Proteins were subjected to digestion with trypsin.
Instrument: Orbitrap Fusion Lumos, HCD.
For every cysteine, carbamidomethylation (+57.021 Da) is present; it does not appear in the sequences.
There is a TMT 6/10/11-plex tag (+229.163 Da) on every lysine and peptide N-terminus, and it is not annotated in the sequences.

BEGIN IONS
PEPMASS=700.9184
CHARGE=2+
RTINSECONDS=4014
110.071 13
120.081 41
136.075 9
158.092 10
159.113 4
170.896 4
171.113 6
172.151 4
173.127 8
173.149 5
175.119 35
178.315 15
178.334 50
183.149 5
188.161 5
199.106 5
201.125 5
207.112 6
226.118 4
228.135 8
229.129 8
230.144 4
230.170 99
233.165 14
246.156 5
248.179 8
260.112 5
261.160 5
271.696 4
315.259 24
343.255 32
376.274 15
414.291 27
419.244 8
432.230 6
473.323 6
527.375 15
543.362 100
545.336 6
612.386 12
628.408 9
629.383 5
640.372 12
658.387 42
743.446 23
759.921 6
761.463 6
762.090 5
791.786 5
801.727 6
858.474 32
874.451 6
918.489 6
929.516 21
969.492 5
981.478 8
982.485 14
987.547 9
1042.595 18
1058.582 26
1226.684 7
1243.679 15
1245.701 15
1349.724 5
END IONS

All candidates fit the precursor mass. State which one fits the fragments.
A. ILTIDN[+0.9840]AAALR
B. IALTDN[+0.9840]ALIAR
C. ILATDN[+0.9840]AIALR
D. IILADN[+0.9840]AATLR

Candidate B: IALTDN[+0.9840]ALIAR.

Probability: 99%
Annotation: y1 = 175.119; y2 = 246.156; y5 = 543.362; y6 = 658.387; y8 = 874.451; y9 = 987.547; y10 = 1058.582; b1 = 343.255; b2 = 414.291; b3 = 527.375; b5 = 743.446; b6 = 858.474; b7 = 929.516; b8 = 1042.595; y1-NH3 = 158.092; y2-NH3 = 229.129; a1 = 315.259; intact tag = 230.170